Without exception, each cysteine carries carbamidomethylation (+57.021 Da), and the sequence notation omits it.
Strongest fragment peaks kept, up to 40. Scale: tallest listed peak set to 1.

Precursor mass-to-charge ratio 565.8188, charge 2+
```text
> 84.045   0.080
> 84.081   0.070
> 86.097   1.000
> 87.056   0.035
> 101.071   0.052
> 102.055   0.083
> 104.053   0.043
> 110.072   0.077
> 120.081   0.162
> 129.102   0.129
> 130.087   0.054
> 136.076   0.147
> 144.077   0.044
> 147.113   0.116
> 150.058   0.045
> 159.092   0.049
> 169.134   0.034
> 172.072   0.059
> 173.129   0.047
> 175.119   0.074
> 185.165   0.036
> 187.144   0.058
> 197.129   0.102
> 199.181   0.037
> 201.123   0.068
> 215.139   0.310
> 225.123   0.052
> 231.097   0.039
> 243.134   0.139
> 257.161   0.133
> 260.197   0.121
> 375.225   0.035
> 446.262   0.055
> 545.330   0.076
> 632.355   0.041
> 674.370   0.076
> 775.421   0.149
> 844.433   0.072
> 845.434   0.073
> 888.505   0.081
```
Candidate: ELLTEVADLK [99%]
Modified residues: none
Molecular formula: C50H87N11O18
Intensity explained: 64%
Bonds covered: 8 of 9
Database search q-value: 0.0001
Protein: Axoneme-associated protein GASP-180 (GL50803_0013475, A0A644F9I4)
Taxon: Giardia intestinalis
Neutral mass: 1129.623 Da
Peak annotations: 147.113: y1, 260.197: y2, 375.225: y3, 446.262: y4, 545.330: y5, 674.370: y6, 775.421: y7, 888.505: y8, 243.134: b2, 129.102: y1-18, 130.087: y1-17, 225.123: b2-18, 102.055: a1, 215.139: a2, 231.097: internal TE, 84.045: imm E-18, 84.081: imm K-17, 86.097: imm L/I

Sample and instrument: The specimen is from Giardia lamblia ATCC 50803. Conditions of this sample: material: trophozoite cells; medium: TYI-S-33; strain: WB-C6; genotype: parental, metronidazole sensitive. The digest was prepared with trypsin. Precursors were fragmented using HCD; instrument: Q Exactive Plus.